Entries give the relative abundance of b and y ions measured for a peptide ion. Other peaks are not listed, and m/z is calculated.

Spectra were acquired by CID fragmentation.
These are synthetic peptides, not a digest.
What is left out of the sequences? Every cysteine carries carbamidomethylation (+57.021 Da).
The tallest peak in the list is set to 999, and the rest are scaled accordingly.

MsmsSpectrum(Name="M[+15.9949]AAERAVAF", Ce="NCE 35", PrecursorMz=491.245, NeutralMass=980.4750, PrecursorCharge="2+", masses=[166.086, 219.080, 237.123, 290.117, 323.652, 336.192, 373.187, 382.208, 407.229, 408.705, 417.727, 419.159, 563.330, 575.261, 646.298, 692.373, 745.366, 763.410, 816.403, 834.447], heights=[480, 140, 599, 60, 70, 40, 310, 20, 20, 879, 90, 50, 70, 20, 90, 180, 999, 180, 460, 40], annotation=["y1", "b2", "y2", "b3", "b6(2+)", "y3", "b7(2+)", "y7(2+)", "y4", "b8(2+)", "y8(2+)", "b4", "y5", "b5", "b6", "y6", "b7", "y7", "b8", "y8"])

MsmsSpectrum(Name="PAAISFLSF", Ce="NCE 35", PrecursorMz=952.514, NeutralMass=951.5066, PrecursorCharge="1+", masses=[353.218, 366.202, 440.250, 513.271, 587.319, 600.303, 700.403, 713.387, 784.424, 787.435], heights=[110, 20, 150, 20, 609, 100, 999, 80, 50, 639], annotation=["b4", "y3", "b5", "y4", "b6", "y5", "b7", "y6", "y7", "b8"])

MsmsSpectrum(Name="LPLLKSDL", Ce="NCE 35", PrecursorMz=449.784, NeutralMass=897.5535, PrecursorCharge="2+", masses=[211.144, 324.228, 344.716, 384.237, 393.242, 437.312, 462.256, 565.407, 575.340, 688.424, 767.466, 785.477], heights=[80, 40, 70, 50, 999, 20, 40, 10, 90, 210, 20, 140], annotation=["b2", "b3", "y6(2+)", "b7(2+)", "y7(2+)", "b4", "y4", "b5", "y5", "y6", "b7", "y7"])

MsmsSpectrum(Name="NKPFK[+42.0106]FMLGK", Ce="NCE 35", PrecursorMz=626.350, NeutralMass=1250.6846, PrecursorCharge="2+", masses=[204.134, 243.145, 317.218, 448.259, 456.754, 487.266, 505.281, 569.328, 595.327, 657.372, 765.433, 804.440, 912.501, 935.481, 1009.554, 1048.565, 1105.586], heights=[20, 60, 20, 20, 10, 10, 120, 70, 50, 20, 20, 10, 30, 30, 999, 50, 30], annotation=["y2", "b2", "y3", "y4", "y7(2+)", "b4", "y8(2+)", "y9(2+)", "y5", "b5", "y6", "b6", "y7", "b7", "y8", "b8", "b9"])

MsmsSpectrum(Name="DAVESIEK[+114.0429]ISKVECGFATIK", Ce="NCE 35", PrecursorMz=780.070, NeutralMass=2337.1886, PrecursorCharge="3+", masses=[260.197, 286.140, 361.245, 398.705, 415.182, 432.282, 463.226, 493.743, 502.214, 512.760, 576.808, 579.350, 593.801, 615.298, 620.324, 636.372, 657.849, 676.866, 707.383, 744.341, 771.904, 796.402, 797.935, 851.919, 862.456, 880.430, 918.998, 925.445, 953.964, 962.514, 986.479, 989.483, 1024.513, 1027.035, 1040.007, 1076.570, 1096.549, 1099.563, 1112.088, 1152.608, 1186.595, 1239.640, 1314.690, 1413.758], heights=[10, 100, 50, 30, 120, 60, 20, 20, 80, 50, 350, 70, 30, 100, 330, 290, 90, 210, 380, 180, 100, 529, 230, 120, 589, 90, 270, 999, 90, 679, 80, 100, 939, 969, 130, 180, 70, 270, 30, 20, 280, 10, 40, 30], annotation=["y2", "b3", "y3", "y7(2+)", "b4", "y4", "y8(2+)", "b8(2+)", "b5", "y9(2+)", "y10(2+)", "y5", "b10(2+)", "b6", "y11(2+)", "y6", "b11(2+)", "y12(2+)", "b12(2+)", "b7", "b13(2+)", "y7", "y13(2+)", "b14(2+)", "y14(2+)", "b15(2+)", "y15(2+)", "y8", "b16(2+)", "y16(2+)", "b8", "b17(2+)", "y9", "y17(2+)", "b18(2+)", "y18(2+)", "b19(2+)", "b9", "y19(2+)", "y10", "b10", "y11", "b11", "b12"])

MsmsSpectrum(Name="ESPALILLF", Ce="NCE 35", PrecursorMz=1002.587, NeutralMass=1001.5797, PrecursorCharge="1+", masses=[498.256, 505.338, 611.340, 724.424, 786.512, 837.508], heights=[30, 10, 140, 320, 70, 999], annotation=["b5", "y4", "b6", "b7", "y7", "b8"])

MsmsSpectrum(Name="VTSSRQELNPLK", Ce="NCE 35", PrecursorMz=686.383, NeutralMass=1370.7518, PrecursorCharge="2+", masses=[260.197, 357.250, 451.241, 471.293, 499.293, 508.262, 531.289, 542.809, 556.788, 584.377, 586.325, 613.330, 636.849, 659.347, 713.419, 788.390, 841.478, 901.474, 997.579, 1015.517, 1084.611, 1171.643, 1225.654], heights=[30, 340, 20, 80, 120, 140, 70, 90, 210, 500, 120, 60, 110, 90, 10, 240, 40, 220, 70, 999, 20, 40, 250], annotation=["y2", "y3", "b8(2+)", "y4", "y8(2+)", "b9(2+)", "b5", "y9(2+)", "b10(2+)", "y5", "y10(2+)", "b11(2+)", "y11(2+)", "b6", "y6", "b7", "y7", "b8", "y8", "b9", "y9", "y10", "b11"])

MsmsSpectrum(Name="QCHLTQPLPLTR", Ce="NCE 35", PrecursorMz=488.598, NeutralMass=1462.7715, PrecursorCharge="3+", masses=[175.119, 213.581, 243.655, 276.167, 300.197, 320.647, 348.724, 384.677, 389.251, 412.753, 426.155, 433.203, 463.277, 486.303, 519.819, 538.271, 539.240, 588.348, 594.813, 599.388, 640.287, 645.337, 668.364, 696.440, 768.346, 824.499, 978.483], heights=[150, 20, 190, 80, 10, 60, 739, 599, 70, 140, 90, 549, 70, 110, 20, 30, 40, 20, 20, 50, 160, 10, 10, 999, 360, 20, 60], annotation=["y1", "b3(2+)", "y4(2+)", "y2", "y5(2+)", "b5(2+)", "y6(2+)", "b6(2+)", "y3", "y7(2+)", "b3", "b7(2+)", "y8(2+)", "y4", "y9(2+)", "b9(2+)", "b4", "y10(2+)", "b10(2+)", "y5", "b5", "b11(2+)", "y11(2+)", "y6", "b6", "y7", "b8"])